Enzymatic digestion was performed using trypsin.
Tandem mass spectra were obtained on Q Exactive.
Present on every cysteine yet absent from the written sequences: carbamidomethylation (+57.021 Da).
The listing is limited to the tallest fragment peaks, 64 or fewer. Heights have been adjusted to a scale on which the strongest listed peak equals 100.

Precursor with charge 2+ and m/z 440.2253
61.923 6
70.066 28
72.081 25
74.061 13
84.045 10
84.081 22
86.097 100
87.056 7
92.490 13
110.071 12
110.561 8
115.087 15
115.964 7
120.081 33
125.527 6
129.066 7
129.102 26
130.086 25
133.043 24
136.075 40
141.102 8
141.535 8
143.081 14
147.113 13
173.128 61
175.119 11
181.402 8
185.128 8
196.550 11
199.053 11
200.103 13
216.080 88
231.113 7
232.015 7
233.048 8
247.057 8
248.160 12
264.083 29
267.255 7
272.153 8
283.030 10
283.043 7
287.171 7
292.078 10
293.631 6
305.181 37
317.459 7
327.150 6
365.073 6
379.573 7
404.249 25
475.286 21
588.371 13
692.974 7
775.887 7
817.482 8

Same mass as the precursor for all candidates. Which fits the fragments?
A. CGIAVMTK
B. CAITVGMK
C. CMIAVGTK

C fits best. Count of matched b and y ions: 2 for A, 1 for B and 7 for C.

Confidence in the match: almost certain, 99%
Ion assignments:
86.097 → Imm-L/I
305.181 → y3+
264.083 → a2+
129.102 → y1-H2O+
404.249 → y4+
130.086 → y1-NH3+
72.081 → Imm-V
133.043 → a1+
84.081 → Imm-K-NH3
475.286 → y5+
147.113 → y1+
588.371 → y6+
74.061 → Imm-T
248.160 → y2+
292.078 → b2+
287.171 → y3-H2O+